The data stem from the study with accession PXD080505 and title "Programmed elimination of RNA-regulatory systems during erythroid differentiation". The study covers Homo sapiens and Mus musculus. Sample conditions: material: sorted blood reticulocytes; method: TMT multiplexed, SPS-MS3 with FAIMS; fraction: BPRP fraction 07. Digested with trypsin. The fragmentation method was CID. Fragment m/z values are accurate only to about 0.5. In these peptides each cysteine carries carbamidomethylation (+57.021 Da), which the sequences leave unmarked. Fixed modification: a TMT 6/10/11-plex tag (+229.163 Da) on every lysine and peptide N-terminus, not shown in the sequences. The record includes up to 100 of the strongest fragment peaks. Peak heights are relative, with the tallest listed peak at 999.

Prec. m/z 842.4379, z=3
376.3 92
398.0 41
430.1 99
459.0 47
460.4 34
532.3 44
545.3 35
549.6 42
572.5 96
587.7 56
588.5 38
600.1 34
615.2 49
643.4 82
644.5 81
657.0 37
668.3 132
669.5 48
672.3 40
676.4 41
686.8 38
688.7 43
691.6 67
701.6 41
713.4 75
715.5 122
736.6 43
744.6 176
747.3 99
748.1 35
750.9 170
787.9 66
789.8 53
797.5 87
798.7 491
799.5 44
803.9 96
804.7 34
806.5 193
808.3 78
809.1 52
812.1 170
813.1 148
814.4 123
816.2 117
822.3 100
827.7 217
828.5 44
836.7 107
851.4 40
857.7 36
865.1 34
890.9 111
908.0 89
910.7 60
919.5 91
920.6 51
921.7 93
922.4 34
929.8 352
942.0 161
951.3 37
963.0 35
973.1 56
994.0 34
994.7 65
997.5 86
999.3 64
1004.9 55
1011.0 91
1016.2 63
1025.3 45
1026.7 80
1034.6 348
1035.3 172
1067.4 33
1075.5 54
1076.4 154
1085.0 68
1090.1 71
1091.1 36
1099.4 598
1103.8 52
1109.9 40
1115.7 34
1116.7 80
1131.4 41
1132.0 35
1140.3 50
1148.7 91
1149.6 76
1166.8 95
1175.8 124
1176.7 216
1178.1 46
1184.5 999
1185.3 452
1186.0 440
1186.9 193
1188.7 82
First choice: unassigned
Neutral mass: 2524.292 Da